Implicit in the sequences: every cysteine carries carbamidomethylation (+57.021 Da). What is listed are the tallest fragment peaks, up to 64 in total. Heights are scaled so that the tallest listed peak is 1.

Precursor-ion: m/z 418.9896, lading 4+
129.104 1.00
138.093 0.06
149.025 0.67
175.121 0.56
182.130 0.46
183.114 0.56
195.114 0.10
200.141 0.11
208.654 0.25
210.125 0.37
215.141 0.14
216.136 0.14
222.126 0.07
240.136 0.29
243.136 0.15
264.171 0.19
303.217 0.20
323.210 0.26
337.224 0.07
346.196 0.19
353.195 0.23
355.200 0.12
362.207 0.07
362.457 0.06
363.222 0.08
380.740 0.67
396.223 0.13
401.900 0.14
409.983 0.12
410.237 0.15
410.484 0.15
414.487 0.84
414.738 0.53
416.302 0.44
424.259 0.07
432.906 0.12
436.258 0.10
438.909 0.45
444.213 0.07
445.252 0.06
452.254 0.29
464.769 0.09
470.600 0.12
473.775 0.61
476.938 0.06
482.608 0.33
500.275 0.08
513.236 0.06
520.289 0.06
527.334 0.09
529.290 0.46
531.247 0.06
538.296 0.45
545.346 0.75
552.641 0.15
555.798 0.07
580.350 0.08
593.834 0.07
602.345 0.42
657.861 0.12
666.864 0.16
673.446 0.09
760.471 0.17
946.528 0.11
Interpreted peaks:
y1 +R: 175.121
y2 +K: 303.217
y3 +L: 416.302
y3++: 208.654
y4 +E: 545.346
y5 +K: 673.446
y5++: 337.224
y6 +S: 760.471
y6++: 380.740
y8++ +GE: 473.775
y9++ +E: 538.296
y10++ +K: 602.345
y10+++: 401.900
y11++ +E: 666.864
y12+++ +L: 482.608
y12++++: 362.207
b13+++: 500.275
y4-H2O: 527.334
y4-H2O++: 264.171
y7-H2O++: 436.258
y8-H2O++: 464.769
y9-H2O++: 529.290
y10-NH3++: 593.834
y11-H2O++: 657.861
b2-H2O: 210.125
b3-H2O: 323.210
b4-H2O: 452.254
b5-H2O: 580.350
b6-H2O++: 355.200
b10-H2O++: 555.798
a2: 200.141
precursor-H2O++++: 414.487
precursor-NH3++++: 414.738
int. LE-CO: 215.141
int. SK: 216.136
int. LE: 243.136
int. EKEG: 444.213
y12++++ iso1: 362.457
Top candidate: QVLEKEGESKELKR (very high)
Modifications: none
Calculated monoisotopic mass: 1671.9155 Da
Explained intensity: 64%
Bond coverage: 11 of 13
Order taken from the database: Q1-V2, G7-E8

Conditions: Species sampled: Homo sapiens. Cleaved with trypsin. Spectra were acquired by HCD fragmentation.